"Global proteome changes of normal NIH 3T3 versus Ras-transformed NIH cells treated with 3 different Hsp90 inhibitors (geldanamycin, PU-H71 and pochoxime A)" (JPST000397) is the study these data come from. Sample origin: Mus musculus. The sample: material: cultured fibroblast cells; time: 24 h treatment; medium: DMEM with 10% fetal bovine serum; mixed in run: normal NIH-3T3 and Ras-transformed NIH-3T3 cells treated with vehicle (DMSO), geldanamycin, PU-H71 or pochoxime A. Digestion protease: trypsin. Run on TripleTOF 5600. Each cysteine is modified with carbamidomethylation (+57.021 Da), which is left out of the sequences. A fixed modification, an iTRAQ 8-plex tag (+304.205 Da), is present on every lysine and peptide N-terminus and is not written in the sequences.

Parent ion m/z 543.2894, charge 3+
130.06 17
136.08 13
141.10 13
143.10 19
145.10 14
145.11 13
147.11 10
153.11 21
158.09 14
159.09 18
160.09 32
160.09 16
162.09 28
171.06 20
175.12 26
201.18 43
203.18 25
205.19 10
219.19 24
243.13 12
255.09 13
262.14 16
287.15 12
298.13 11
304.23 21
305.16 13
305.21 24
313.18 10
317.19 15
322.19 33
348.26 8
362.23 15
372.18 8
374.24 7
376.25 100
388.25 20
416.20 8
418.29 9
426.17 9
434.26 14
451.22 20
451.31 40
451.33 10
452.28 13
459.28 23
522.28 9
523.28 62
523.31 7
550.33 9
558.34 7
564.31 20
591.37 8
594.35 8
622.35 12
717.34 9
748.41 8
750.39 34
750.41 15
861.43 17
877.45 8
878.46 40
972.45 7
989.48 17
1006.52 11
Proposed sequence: AM[Oxidation]VQQWLEFR
ID confidence: almost certain, 99%
Modified residues: oxidation on M2
Formula: C67[13C]7H114N19[15N]O19S
Calculated mass: 1626.8495 Da
Share of listed intensity explained: 42%
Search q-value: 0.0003
Protein match: Eukaryotic translation elongation factor 1 epsilon-1 (Eef1e1, Q9D1M4)
Position in protein: 69-78
Protein's organism: Mus musculus
Precursor neutral mass: 1626.846 Da
Stretches of unproven order: none
Ions assigned: 158.09 is y1-NH3 | 175.12 is y1 | 305.16 is y2-NH3 | 305.21 is cleaved tag | 322.19 is y2 | 376.25 is b1 | 451.22 is y3 | 459.28 is b2-CH4SO | 523.28 is b2 | 564.31 is y4 | 594.35 is a3 | 622.35 is b3 | 750.39 is y5 | 750.41 is b4 | 861.43 is b5-NH3 | 878.46 is b5 | 989.48 is y7-NH3 | 1006.52 is y7